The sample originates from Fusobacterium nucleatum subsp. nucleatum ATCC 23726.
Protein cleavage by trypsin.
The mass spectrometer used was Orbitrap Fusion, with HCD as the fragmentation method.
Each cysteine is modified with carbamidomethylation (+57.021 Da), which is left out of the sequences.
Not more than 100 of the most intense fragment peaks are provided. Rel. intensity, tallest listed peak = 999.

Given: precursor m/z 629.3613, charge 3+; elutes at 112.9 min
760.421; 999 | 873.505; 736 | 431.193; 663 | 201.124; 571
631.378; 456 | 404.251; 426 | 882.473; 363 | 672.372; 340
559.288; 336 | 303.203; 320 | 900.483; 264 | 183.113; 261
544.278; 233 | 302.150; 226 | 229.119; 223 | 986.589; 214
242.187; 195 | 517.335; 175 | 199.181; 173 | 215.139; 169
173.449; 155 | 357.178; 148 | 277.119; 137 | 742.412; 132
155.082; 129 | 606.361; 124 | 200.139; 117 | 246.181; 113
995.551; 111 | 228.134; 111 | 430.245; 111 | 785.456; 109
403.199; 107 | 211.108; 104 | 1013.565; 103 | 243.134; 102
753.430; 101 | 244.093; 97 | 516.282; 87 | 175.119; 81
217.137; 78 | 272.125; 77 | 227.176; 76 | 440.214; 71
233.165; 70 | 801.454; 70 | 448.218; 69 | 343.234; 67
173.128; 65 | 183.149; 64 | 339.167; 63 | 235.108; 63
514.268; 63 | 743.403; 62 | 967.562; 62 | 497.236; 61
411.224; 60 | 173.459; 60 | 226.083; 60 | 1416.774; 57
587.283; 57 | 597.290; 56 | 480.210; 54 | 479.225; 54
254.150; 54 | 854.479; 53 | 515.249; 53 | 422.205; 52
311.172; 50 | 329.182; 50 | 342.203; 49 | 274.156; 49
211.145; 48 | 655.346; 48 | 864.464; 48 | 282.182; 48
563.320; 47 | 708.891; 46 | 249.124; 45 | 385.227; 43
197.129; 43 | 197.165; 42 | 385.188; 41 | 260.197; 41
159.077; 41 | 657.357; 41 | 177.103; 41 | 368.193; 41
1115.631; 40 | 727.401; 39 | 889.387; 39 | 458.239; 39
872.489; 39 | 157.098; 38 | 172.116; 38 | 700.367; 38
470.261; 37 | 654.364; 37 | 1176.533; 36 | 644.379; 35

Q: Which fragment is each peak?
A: 155.082 is internal-PG, 157.098 is internal-GV, 159.077 is internal-TG, 197.129 is internal-LT-H2O, 199.181 is internal-II-CO, 200.139 is internal-NL-CO, 201.124 is a2, 211.108 is b2-H2O, 215.139 is internal-LT, 226.083 is internal-EN-H2O, 227.176 is internal-II, 228.134 is internal-NL, 229.119 is b2, 242.187 is internal-LK, 243.134 is internal-EI, 244.093 is internal-EN, 246.181 is y2, 249.124 is internal-FE-CO, 277.119 is internal-FE, 302.150 is internal-PGF, 303.203 is y3, 311.172 is internal-NLT-H2O, 329.182 is internal-NLT, 339.167 is internal-IEN-H2O, 342.203 is b3, 357.178 is internal-IEN, 404.251 is y4, 430.245 is internal-KPGF, 431.193 is internal-PGFE, 470.261 is internal-IIEN, 517.335 is y5, 544.278 is internal-PGFEI, 606.361 is b6-H2O, 631.378 is y6, 657.357 is internal-PGFEII, 708.891 is y13 2+, 742.412 is y7-H2O, 753.430 is b7-H2O, 760.421 is y7, 872.489 is a8, 873.505 is y8, 882.473 is b8-H2O, 900.483 is b8, 986.589 is y9, 995.551 is b9-H2O, 1013.565 is b9, 1115.631 is y10, 1416.774 is y13

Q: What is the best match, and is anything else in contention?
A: EVLKPGFEIIENLTGVK (99%)